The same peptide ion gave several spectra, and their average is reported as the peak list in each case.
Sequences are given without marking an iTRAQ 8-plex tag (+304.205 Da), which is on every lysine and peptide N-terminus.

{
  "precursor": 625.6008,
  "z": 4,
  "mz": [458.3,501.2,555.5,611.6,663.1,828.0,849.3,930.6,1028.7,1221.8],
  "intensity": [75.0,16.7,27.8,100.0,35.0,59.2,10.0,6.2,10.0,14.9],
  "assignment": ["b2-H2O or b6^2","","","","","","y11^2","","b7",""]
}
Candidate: NGVVQLIYNNQFQPEK
Confidence: weak, 60%
Other candidates: none found

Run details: Sample species: Arabidopsis thaliana. Method used for fragmentation: CID. Fragment m/z values are accurate only to about 0.5.